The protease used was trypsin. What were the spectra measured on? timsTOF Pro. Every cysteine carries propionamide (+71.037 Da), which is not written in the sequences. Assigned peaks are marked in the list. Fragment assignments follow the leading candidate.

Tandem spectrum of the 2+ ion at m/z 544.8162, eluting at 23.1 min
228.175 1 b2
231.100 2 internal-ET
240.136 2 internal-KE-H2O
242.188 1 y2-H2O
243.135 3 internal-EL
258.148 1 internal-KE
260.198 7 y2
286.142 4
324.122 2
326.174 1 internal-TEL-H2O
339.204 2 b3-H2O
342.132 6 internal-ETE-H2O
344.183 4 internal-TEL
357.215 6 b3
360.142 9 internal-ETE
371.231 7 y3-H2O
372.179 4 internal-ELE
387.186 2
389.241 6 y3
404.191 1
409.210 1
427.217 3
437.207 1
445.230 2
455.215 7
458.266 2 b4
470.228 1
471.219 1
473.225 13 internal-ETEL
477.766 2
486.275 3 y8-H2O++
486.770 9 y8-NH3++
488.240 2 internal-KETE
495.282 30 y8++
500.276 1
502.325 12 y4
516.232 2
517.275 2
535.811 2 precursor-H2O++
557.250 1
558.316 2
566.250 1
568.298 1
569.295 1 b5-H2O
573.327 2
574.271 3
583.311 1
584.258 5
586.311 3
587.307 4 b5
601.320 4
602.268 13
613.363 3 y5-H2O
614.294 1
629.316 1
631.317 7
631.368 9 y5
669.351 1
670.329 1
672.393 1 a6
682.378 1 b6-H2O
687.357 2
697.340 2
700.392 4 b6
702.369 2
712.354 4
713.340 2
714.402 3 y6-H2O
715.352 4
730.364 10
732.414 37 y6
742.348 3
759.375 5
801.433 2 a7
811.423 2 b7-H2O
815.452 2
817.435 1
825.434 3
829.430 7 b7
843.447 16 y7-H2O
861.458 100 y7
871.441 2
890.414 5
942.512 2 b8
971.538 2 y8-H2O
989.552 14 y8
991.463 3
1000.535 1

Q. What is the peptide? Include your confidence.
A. VKETELELK
Match probability: 0.99
Probable second peptide in the scan: VTMQNLNDR, 2+, precursor 545.77. Ions: y3 (404.191), y4 (517.275), b5 (574.271), y5 (631.317), b6 (687.357), y6 (759.375), y7 (890.414), y8 (991.463)